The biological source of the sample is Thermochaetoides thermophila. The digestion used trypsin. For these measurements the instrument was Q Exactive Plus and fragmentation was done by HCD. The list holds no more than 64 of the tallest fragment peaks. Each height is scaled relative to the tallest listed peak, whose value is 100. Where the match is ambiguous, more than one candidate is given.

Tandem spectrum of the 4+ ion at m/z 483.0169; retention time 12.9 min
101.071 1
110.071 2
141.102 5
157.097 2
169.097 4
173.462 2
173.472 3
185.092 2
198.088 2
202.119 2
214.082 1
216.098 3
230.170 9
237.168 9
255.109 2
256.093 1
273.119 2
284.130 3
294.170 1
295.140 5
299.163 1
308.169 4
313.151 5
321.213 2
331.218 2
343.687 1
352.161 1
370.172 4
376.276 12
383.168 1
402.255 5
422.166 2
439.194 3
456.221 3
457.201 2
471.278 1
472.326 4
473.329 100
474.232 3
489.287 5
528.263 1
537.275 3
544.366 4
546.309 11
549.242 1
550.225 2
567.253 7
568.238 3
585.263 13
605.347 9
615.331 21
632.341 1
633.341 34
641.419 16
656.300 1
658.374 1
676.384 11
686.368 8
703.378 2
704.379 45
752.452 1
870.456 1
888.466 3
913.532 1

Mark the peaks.
y2	473.329
b6	704.379
b5	633.341
b5-H2O	615.331
y4	641.419
PSQGSQ internal	585.263
y1	376.276
a6	676.384
b4	546.309
y2²⁺	237.168
tag ion	230.170
a5	605.347
b6-H2O	686.368
PSQ internal	313.151
AP-CO internal	141.102
PSQ-H2O internal	295.140
b2	402.255
b3	489.287
AP internal	169.097
y3	544.366
PSQG internal	370.172
SQ internal	216.098
b8	888.466
b1	331.218
SQG-H2O internal	255.109
SQG internal	273.119
PSQGS internal	457.201
PS internal	185.092
SQ-H2O internal	198.088
PS-CO internal	157.097
y4²⁺	321.213
b3-H2O	471.278
b8-H2O	870.456
imm. Q	101.071
y7	913.532
y5-NH3	752.452

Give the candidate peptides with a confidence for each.
[TMT6plex]-TASGSAPSQGSQPAPK[TMT6plex]
Chance of being right: 0.99
Could also be: n/a

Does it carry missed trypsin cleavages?
Missed sites: 0.